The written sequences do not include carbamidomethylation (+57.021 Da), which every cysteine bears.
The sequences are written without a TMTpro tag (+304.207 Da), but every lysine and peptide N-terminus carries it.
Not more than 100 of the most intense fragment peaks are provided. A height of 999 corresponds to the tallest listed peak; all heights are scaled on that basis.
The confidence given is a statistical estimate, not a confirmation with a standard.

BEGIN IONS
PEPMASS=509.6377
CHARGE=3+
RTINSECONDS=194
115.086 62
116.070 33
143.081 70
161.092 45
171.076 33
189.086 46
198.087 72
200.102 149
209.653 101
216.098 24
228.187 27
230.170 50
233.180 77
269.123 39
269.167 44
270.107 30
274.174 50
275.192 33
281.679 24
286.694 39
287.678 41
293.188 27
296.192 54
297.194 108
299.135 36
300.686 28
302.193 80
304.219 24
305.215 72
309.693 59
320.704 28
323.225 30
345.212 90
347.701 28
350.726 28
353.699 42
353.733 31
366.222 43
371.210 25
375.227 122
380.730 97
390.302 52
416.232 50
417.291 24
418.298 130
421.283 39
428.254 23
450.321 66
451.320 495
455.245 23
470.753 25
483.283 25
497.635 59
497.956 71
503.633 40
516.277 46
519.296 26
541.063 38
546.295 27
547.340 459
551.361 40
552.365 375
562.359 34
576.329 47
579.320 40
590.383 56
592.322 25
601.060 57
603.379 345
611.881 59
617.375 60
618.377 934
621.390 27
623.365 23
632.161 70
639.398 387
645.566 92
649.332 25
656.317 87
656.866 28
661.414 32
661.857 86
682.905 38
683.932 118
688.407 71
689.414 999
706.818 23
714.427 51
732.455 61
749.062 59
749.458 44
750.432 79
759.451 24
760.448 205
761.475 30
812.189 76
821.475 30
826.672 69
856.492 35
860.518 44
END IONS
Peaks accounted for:
451.320 y1
552.365 y2
639.398 y3
418.298 b1
547.340 b2
618.377 b3
689.414 b4
760.448 b5
621.390 y3-H2O
750.432 y4-NH3
375.227 y4-H2O++
821.475 y5-NH3
390.302 a1
590.383 a3
661.414 a4
732.455 a5
503.633 prec-H2O+++
115.086 internal AA-CO
143.081 internal AA
161.092 internal ST-CO
171.076 internal ST-H2O
189.086 internal ST
198.087 internal QS-H2O
200.102 internal AQ
216.098 internal QS
305.215 whole tag
Suggested sequence: LEAAAQSTK - 0.99
Chemical formula: C54[13C]14H117N13[15N]4O21; Monoisotopic mass: 1525.8961 Da; Precursor mass error: -3.2 ppm; Backbone bonds with an ion: 8 of 8; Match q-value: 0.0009; Species: Homo sapiens; Peptide ends: one end was not made by the enzyme; Residues whose order the peaks leave open: none

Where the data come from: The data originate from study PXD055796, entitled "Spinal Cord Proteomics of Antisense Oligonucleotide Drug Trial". This one is from Homo sapiens. Conditions of this sample: run type: fraction series; material: spinal cord tissue; extract: high-pH reversed-phase peptide fraction; fraction: 87. Cleavage enzyme: trypsin. Acquisition: HCD on Orbitrap Astral.